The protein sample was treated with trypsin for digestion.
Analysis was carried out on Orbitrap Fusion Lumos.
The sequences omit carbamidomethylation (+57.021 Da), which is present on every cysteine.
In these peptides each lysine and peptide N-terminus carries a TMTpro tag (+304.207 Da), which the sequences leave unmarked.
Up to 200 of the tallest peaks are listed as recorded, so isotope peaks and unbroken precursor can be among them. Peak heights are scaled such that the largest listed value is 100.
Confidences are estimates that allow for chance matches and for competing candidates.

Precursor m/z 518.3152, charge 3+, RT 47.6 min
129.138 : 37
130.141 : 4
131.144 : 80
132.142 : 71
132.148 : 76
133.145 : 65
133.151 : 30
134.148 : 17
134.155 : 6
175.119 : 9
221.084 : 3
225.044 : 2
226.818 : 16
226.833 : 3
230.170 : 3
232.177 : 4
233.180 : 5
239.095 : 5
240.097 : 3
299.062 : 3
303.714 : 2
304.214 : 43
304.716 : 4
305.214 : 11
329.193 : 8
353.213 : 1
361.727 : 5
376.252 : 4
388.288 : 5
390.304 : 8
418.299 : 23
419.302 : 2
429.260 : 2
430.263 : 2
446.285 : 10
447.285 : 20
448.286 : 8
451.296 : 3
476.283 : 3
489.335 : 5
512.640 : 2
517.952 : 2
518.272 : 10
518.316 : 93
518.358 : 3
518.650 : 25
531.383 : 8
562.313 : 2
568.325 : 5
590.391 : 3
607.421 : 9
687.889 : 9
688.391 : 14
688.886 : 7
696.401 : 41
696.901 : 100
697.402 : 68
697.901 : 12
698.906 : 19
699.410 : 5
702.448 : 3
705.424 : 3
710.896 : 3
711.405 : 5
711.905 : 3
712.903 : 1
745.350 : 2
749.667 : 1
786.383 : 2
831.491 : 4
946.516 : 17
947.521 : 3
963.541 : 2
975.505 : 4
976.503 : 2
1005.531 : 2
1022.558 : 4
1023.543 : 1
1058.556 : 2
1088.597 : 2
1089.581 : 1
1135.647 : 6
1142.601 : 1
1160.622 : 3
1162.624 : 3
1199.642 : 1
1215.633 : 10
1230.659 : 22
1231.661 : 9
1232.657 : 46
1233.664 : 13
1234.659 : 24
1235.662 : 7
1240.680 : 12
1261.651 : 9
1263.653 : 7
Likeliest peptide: ILNGEDKR (confidence 0.99)
Formula: C55[13C]14H119N15[15N]4O20
Monoisotopic mass: 1551.9230 Da
Bond coverage: 6 of 7
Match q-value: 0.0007
Residues whose order the peaks leave open: N3-G4
Ions assigned: [(175.12, "y1"), (607.42, "y2"), (304.21, "y2 2+"), (361.73, "y3 2+"), (1022.56, "y6"), (1135.65, "y7"), (568.33, "y7 2+"), (418.30, "b1"), (531.38, "b2"), (702.45, "b4"), (831.49, "b5"), (946.52, "b6"), (590.39, "y2-NH3"), (705.42, "y3-NH3"), (353.21, "y3-NH3 2+"), (1005.53, "y6-NH3"), (390.30, "a1"), (512.64, "p-NH3 3+"), (518.32, "p 3+"), (305.21, "whole tag"), (129.14, "reporter ion"), (130.14, "reporter ion"), (131.14, "reporter ion"), (132.14, "reporter ion"), (132.15, "reporter ion"), (133.15, "reporter ion"), (133.15, "reporter ion"), (134.15, "reporter ion"), (134.16, "reporter ion"), (304.72, "y2 2+ iso1"), (419.30, "b1 iso1"), (518.65, "p 3+ iso1"), (947.52, "b6 iso1")]